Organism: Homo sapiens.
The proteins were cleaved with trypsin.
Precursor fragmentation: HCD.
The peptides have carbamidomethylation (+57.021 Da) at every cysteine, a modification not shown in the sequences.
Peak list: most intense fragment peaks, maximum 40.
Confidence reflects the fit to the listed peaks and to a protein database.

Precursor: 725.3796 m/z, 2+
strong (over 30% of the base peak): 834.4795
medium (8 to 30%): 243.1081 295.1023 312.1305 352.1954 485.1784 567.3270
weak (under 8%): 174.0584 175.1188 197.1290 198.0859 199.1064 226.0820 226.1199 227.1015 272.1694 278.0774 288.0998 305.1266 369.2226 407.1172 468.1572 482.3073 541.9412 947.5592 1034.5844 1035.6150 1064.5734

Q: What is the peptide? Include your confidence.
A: {"[Acetyl]-MNQSIPVAPTPPR": 0.99}

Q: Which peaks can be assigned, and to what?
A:
y8: 834.4795
b4-H2O: 485.1784
y3-NH3: 352.1954
int NQ: 243.1081
y5: 567.3270
b2: 288.0998
y10: 1034.5844
b1: 174.0584
y1: 175.1188
y3: 369.2226
int PT: 199.1064
y9: 947.5592
int PV: 197.1290
y2: 272.1694